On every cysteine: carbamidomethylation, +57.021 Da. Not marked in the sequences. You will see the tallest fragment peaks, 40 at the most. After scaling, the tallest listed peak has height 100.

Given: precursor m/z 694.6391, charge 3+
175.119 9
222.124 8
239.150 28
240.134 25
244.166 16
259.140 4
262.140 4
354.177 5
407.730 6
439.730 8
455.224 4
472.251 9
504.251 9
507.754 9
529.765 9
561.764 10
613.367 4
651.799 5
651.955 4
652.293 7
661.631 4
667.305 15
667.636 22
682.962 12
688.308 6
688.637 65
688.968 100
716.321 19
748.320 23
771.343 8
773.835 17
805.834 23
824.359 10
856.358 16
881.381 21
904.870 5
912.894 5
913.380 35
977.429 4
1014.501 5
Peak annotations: 175.119: y1; 239.150: b2-H2O; 240.134: b2-NH3; 259.140: y2-NH3; 354.177: b3-NH3; 407.730: y7-CH4SO^2; 439.730: y7^2; 455.224: b4-NH3; 472.251: b4; 504.251: y8^2; 529.765: y9-CH4SO^2; 561.764: y9^2; 651.955: y16^3; 652.293: y16^3+i; 688.637: p-H2O^3; 688.968: p-NH3^3; 716.321: b6; 748.320: y12^2; 773.835: y13-CH4SO^2; 805.834: y13^2; 824.359: y14-CH4SO^2; 856.358: y14^2; 881.381: y15-CH4SO^2; 904.870: y15-NH3^2; 913.380: y15^2; 977.429: y16^2
Proposed sequence: QKNTN[Deamidated]EEDDEVREAM[Oxidation]TR (very high)
Calculated mass: 2080.8967 Da | Error: -0.6 ppm | Backbone bonds with an ion: 10 of 16 | Protein: Double-strand break repair protein MRE11 (MRE11, P49959) | Species: Homo sapiens | Residues the ladder does not order: E7-D8, V11-T16

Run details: Sampled organism(s): Homo sapiens. Recorded for this sample: material: purified recombinant MRN complex with ATM and DNA; strain: Expi293F (expression host); treatment: BS3 crosslinking with 80 bp dsDNA, ATP and ATM; extract: in-gel trypsin digest. Peptides were generated by digestion with trypsin. The data come from Orbitrap Exploris 480. Charge deconvolution was applied to those fragments whose charge was readable.